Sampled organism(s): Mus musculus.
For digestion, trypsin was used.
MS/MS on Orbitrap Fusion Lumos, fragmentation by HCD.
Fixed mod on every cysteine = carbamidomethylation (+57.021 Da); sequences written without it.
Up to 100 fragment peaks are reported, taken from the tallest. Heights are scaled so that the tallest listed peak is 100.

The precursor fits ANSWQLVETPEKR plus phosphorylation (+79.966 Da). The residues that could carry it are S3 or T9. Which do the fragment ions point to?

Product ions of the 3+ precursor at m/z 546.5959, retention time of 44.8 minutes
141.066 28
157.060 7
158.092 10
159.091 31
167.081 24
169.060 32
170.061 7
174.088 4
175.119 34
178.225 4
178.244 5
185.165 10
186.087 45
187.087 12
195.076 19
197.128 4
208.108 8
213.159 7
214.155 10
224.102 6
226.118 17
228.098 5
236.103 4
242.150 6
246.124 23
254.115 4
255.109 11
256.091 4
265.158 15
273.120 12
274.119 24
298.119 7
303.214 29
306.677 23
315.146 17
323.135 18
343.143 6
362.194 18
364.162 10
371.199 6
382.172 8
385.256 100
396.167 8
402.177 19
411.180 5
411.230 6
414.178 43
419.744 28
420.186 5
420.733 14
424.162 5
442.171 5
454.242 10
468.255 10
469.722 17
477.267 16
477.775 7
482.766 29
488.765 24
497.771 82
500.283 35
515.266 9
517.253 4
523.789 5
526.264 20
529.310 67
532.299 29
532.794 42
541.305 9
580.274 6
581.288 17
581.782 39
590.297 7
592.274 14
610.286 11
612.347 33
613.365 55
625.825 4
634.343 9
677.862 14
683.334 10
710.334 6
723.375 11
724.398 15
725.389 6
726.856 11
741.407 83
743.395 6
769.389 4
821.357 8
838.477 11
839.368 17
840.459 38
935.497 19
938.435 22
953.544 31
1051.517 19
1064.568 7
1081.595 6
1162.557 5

So it is T9: ANSWQLVET(+79.97)PEKR. For y(8)^2+ at 526.264, y(7) at 938.435 and y(8) at 1051.517, T9 gives a match and placement on S3 gives none.

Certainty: very high, 99%
Fragment annotation:
y(4): 529.310
b(2): 186.087
y(9)-NH3^2+: 581.782
y(7)-H3PO4: 840.459
y(1): 175.119
y(5)-H3PO4: 612.347
b(2)-NH3: 169.060
W immonium: 159.091
y(8)-H3PO4: 953.544
y(2): 303.214
y(5)-H3PO4^2+: 306.677
y(7): 938.435
y(8)^2+: 526.264
int(SWQ): 402.177
y(8): 1051.517
y(6): 839.368
y(9)-H2O^2+: 581.288
y(7)^2+: 469.722
y(4)^2+: 265.158
y(7)-H3PO4^2+: 420.733
y(11)-H3PO4^2+: 677.862
b(3): 273.120
b(3)-H2O: 255.109
y(11)^2+: 726.856
y(10)^2+: 683.334
a(2): 158.092
y(10)-H3PO4^2+: 634.343
y(9)-H3PO4^2+: 541.305
int(SWQL): 515.266
y(6)-H2O: 821.357
y(9)^2+: 590.297
y(9)-H3PO4: 1081.595
y(6)-H3PO4^2+: 371.199
b(4)-NH3: 442.171
y(6)^2+: 420.186
y(9)-NH3: 1162.557
y(6)-H2O^2+: 411.180
b(3)-NH3: 256.091
y(8)-H2O^2+: 517.253